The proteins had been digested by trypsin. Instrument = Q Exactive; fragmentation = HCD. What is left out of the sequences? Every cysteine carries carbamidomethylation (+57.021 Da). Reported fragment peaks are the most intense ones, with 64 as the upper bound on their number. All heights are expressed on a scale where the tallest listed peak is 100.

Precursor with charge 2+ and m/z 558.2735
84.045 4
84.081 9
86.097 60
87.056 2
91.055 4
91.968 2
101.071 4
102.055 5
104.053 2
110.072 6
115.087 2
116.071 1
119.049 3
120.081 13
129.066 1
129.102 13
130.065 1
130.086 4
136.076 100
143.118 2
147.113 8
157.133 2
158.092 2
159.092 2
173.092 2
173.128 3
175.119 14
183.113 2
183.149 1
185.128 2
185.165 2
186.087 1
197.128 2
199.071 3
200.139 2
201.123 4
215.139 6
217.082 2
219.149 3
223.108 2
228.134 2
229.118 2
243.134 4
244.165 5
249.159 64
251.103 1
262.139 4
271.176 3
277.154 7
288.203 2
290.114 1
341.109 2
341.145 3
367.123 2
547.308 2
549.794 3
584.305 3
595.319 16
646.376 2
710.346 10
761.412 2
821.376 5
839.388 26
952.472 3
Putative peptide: YIEDGSYLR 99%
Mods: none
Calculated monoisotopic mass: 1114.5295 Da
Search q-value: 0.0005
Measured neutral mass: 1114.532 Da
Ions assigned:
84.045 4 Imm-E-H2O
84.081 9 unassigned
86.097 60 Imm-L/I
87.056 2 unassigned
91.055 4 unassigned
91.968 2 unassigned
101.071 4 unassigned
102.055 5 Imm-E
104.053 2 unassigned
110.072 6 unassigned
115.087 2 unassigned
116.071 1 unassigned
119.049 3 unassigned
120.081 13 unassigned
129.066 1 unassigned
129.102 13 unassigned
130.065 1 unassigned
130.086 4 unassigned
136.076 100 Imm-Y
143.118 2 unassigned
147.113 8 unassigned
157.133 2 unassigned
158.092 2 y1-NH3
159.092 2 unassigned
173.092 2 unassigned
173.128 3 unassigned
175.119 14 y1
183.113 2 unassigned
183.149 1 unassigned
185.128 2 unassigned
185.165 2 unassigned
186.087 1 unassigned
197.128 2 unassigned
199.071 3 unassigned
200.139 2 unassigned
201.123 4 unassigned
215.139 6 internal IE-CO
217.082 2 unassigned
219.149 3 unassigned
223.108 2 internal SY-CO
228.134 2 unassigned
229.118 2 unassigned
243.134 4 internal IE
244.165 5 unassigned
249.159 64 a2
251.103 1 internal SY
262.139 4 unassigned
271.176 3 y2-NH3
277.154 7 b2
288.203 2 y2
290.114 1 unassigned
341.109 2 unassigned
341.145 3 unassigned
367.123 2 unassigned
547.308 2 unassigned
549.794 3 unassigned
584.305 3 unassigned
595.319 16 y5
646.376 2 unassigned
710.346 10 y6
761.412 2 unassigned
821.376 5 y7-H2O
839.388 26 y7
952.472 3 y8